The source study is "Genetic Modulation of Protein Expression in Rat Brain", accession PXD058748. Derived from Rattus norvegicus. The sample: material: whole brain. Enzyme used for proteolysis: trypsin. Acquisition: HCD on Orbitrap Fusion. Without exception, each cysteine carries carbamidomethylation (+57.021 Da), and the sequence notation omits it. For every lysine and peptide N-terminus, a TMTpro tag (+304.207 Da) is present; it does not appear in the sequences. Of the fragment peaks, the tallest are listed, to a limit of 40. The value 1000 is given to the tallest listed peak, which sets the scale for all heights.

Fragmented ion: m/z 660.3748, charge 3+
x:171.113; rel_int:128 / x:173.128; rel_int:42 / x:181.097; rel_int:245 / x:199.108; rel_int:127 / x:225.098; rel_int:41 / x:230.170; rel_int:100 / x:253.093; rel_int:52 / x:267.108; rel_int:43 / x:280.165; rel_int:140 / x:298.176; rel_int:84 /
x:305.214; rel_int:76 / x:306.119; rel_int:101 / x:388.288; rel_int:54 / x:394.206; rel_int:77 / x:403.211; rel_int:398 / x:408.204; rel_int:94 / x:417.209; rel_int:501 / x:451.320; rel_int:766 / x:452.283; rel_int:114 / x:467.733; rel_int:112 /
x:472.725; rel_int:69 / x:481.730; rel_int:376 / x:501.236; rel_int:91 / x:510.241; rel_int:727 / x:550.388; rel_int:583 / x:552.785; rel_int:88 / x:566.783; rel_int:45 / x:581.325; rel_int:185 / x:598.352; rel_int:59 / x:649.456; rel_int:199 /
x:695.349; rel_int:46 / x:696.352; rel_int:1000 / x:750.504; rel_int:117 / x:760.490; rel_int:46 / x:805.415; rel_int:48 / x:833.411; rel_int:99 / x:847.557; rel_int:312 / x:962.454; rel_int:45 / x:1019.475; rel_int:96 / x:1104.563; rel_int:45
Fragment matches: 451.320 = y1 +K, 550.388 = y2 +V, 649.456 = y3 +V, 750.504 = y4 +T, 847.557 = y5 +P, 452.283 = b1 +F, 581.325 = b2 +E, 696.352 = b3 +D, 833.411 = b4 +H, 417.209 = b4^2, 962.454 = b5 +E, 481.730 = b5^2, 1019.475 = b6 +G, 510.241 = b6^2, 566.783 = b7^2 +L, 408.204 = b4-18^2, 472.725 = b5-18^2, 501.236 = b6-18^2, 805.415 = a4, 171.113 = internal-GL, 181.097 = internal-PT-18, 199.108 = internal-PT, 225.098 = internal-DH-28, 253.093 = internal-DH, 267.108 = internal-HE, 280.165 = internal-PTV-18, 298.176 = internal-PTV, 305.214 = whole tag
Proposed peptide: FEDHEGLPTVVK
ID confidence: 99%
Modifications: only the fixed ones; Molecular formula: C78[13C]14H145N17[15N]4O26; Precursor mass error: +0.3 ppm; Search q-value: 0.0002